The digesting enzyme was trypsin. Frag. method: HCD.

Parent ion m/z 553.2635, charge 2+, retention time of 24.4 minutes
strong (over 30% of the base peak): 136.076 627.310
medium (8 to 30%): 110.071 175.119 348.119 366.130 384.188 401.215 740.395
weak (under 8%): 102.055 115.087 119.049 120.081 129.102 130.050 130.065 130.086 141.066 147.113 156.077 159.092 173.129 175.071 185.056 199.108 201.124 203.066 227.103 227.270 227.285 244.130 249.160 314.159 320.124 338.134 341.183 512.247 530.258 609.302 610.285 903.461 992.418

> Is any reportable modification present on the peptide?
No.

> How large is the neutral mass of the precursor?
Multiplying (m/z − 1.00728) by 2 gives a neutral mass of 1104.512 Da.

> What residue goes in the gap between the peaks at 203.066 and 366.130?
The gap is 163.064, which matches tyrosine (Y), residue mass 163.063.

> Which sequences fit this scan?
DSYIPEPER
Confidence: firm
Other contenders: n/a

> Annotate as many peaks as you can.
y1 +R (175.119), y3 +PE (401.215), y4 +E (530.258), y5 +P (627.310), y5(2+) (314.159), y6 +I (740.395), y7 +Y (903.461), b2 +DS (203.066), b3 +Y (366.130), y3-NH3 (384.188), y4-H2O (512.247), y5-H2O (609.302), y5-NH3 (610.285), b2-H2O (185.056), b3-H2O (348.119), a2 (175.071), a3 (338.134), int PE-CO (199.108), int PE (227.103), imm E (102.055), imm Y (136.076)

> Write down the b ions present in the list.
b2 and b3.

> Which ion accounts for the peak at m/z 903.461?
At m/z 903.461: y7, corresponding to the last 7 residues (YIPEPER), charge 1+.

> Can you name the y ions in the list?
y1, y3, y4, y5, y6 and y7.